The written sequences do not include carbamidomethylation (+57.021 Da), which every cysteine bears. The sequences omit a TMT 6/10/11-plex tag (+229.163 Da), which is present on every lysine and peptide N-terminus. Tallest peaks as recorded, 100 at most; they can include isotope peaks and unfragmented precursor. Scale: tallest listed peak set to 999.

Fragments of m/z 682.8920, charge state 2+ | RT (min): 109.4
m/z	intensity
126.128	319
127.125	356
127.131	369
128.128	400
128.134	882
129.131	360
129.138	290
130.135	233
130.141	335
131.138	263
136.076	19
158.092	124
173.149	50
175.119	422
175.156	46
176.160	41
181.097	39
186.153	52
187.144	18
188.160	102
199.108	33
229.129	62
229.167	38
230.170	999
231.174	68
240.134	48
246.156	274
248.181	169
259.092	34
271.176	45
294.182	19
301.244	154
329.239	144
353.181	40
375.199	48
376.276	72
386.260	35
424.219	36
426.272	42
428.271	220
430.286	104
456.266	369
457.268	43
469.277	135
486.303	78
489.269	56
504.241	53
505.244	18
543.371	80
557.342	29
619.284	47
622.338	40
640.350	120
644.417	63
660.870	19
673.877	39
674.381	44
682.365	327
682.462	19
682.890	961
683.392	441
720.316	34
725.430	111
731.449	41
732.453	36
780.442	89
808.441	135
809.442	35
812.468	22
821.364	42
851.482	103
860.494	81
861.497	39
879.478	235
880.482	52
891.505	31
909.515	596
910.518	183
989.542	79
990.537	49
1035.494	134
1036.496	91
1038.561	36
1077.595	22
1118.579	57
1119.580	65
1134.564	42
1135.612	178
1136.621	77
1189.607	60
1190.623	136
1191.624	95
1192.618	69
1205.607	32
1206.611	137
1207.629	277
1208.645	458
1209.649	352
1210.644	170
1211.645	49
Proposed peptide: PEPSPAAPTLR
Match confidence: 99%
Alternative assignments: none found
Modifications: only the fixed ones
Molecular formula: C58[13C]4H102N15[15N]O18
Calculated mass: 1363.7663 Da
Mass error: +2.3 ppm
Matched intensity: 65%
Bonds covered: 7 of 10
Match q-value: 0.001
From protein: Plectin (PLEC, Q15149)
Protein positions: 1191-1201
Measured neutral mass: 1363.769 Da
Termini: one end was not made by the enzyme
Residues the ladder does not order: P5-A6, P8-L10
Annotation: reporter at 126.128, reporter at 127.125, reporter at 127.131, reporter at 128.128, reporter at 128.134, reporter at 129.131, reporter at 129.138, reporter at 130.135, reporter at 130.141, reporter at 131.138, y1-NH3 at 158.092, y1 at 175.119, cleaved tag at 230.170, cleaved tag isotope at 231.174, internal-PAA at 240.134, y2-NH3 at 271.176, internal-PSPA at 353.181, internal-PSPAA at 424.219, a2 at 428.271, b2 at 456.266, b2 isotope at 457.268, y4-NH3 at 469.277, y4 at 486.303, y5 at 557.342, b4-H2O at 622.338, b4 at 640.350, precursor-NH3++ at 674.381, precursor++ at 682.890, precursor++ isotope at 683.392, y7 at 725.430, a6 at 780.442, b6 at 808.441, b6 isotope at 809.442, y8 at 812.468, a7 at 851.482, b7 at 879.478, b7 isotope at 880.482, y9-H2O at 891.505, y9 at 909.515, y9 isotope at 910.518, y10 at 1038.561

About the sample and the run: Taxonomy: Homo sapiens. The sample: material: lung tissue; clinical group: never-smoker lung adenocarcinoma without EGFR or ALK alteration; extract: tryptic peptides, high-pH reversed-phase fraction, global proteome; fraction: 1. Enzymatic digestion was performed using trypsin. Instrument: Q Exactive, HCD.